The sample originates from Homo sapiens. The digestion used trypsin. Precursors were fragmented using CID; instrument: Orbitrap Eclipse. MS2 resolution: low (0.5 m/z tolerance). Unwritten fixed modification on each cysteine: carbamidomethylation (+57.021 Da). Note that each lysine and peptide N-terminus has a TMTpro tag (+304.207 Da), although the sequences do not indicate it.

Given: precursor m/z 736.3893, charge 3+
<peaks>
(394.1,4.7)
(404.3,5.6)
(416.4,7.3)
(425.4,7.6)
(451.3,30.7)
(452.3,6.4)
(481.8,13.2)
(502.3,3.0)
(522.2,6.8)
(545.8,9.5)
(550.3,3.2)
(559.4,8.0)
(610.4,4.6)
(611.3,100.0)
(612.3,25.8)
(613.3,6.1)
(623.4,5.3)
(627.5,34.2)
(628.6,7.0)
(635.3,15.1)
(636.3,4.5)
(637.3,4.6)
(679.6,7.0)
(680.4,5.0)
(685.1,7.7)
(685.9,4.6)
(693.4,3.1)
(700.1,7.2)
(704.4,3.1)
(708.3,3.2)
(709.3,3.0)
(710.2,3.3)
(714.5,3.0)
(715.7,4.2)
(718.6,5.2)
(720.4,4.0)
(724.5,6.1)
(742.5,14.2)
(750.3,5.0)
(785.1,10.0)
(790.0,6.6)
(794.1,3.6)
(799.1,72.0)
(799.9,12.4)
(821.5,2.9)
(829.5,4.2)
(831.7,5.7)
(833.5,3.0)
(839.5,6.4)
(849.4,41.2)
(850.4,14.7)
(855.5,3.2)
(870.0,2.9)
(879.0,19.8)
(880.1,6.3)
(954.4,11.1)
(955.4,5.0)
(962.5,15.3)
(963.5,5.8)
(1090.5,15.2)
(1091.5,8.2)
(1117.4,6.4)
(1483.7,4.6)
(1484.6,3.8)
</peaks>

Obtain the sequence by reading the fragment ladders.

The precursor's neutral mass is 2206.146 Da, given m/z 736.3893 and charge 3+.

y series read C-terminus first; origin at water plus a proton (19.018):
y1 451.3: +432.3 = K(+304.21)
y2 611.3: +160.0 = C(+57.02)
y3 724.5: +113.2 = L/I
y4 839.5: +115.0 = D
y5 954.4: +114.9 = D
y6 1117.4: +163.0 = Y
MH+ - last y ion: 1089.8 = an open gap

b series, read from the N-terminus, starting from a proton (1.007):
b? 750.3: +749.3 = an open gap
b? 849.4: +99.1 = V
b? 962.5: +113.1 = L/I
b? 1090.5: +128.0 = Q
b? 1483.7: +393.2 = an open gap
From the last b ion up to MH+ less water: 705.4 = an open gap

What the steps support is <749.3>VLQYDDLCK; they leave the rest open. L stands for leucine or isoleucine, which have the same mass.

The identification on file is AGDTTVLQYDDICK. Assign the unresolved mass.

749.3 = (+304.21)-AGDTT (calculated 749.388)
The whole peptide comes to 2206.144 Da, against 2206.146 measured.

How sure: high, 99%
Identified fragments:
y1: 451.3
y2: 611.3
y3: 724.5
y4: 839.5
y5: 954.4
y6: 1117.4
y6^2: 559.4
y7^2: 623.4
b5: 750.3
b6: 849.4
b7: 962.5
b7^2: 481.8
b8: 1090.5
b8^2: 545.8
b9^2: 627.5
b11: 1483.7
b11^2: 742.5
b12^2: 799.1
b13^2 or y12-18^2: 879.0
y1+i: 452.3
y2+i: 612.3
b6+i: 850.4
y5+i: 955.4
b7+i: 963.5
b8+i: 1091.5
b11+i: 1484.6